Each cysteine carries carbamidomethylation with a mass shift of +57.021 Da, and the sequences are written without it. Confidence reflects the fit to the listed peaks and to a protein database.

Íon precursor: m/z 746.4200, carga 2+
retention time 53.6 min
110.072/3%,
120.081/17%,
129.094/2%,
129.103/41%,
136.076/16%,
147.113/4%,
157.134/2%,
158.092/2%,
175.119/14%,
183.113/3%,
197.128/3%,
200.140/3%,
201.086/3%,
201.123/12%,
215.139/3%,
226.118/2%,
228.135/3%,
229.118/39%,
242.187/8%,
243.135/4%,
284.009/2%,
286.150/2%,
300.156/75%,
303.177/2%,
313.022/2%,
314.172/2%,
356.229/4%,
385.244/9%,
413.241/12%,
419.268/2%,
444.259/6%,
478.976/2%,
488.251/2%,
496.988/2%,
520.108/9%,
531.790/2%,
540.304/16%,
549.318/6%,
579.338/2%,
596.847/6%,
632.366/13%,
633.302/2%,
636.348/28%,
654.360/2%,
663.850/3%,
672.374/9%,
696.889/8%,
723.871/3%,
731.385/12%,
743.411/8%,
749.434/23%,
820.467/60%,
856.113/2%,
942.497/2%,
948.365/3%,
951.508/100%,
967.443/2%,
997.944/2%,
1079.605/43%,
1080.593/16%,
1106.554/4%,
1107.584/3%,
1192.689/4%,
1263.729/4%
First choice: VEALKMALSFVQR
Conf.: very strong, 99%
PTMs: none | Elemental formula: C67H114N18O18S | Calculated mass: 1490.8279 Da | Share of listed intensity explained: 76% | Order not shown by the fragments: F10-V11
Peak identities: 175.12 -> y1 | 303.18 -> y2 | 549.32 -> y4 | 636.35 -> y5 | 749.43 -> y6 | 820.47 -> y7 | 951.51 -> y8 | 1079.61 -> y9 | 540.30 -> y9(2+) | 1192.69 -> y10 | 596.85 -> y10(2+) | 1263.73 -> y11 | 632.37 -> y11(2+) | 696.89 -> y12(2+) | 229.12 -> b2 | 300.16 -> b3 | 413.24 -> b4 | 672.37 -> b6 | 743.41 -> b7 | 158.09 -> y1-NH3 | 286.15 -> y2-NH3 | 531.79 -> y9-NH3(2+) | 654.36 -> b6-H2O | 201.12 -> a2 | 385.24 -> a4 | 200.14 -> internal-VQ-CO | 201.09 -> internal-EA | 228.14 -> internal-VQ | 242.19 -> internal-LK | 314.17 -> internal-EAL | 120.08 -> immonium F

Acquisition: Taxon: Homo sapiens. The peptides come from proteins digested with trypsin. For these spectra the fragmentation method was HCD.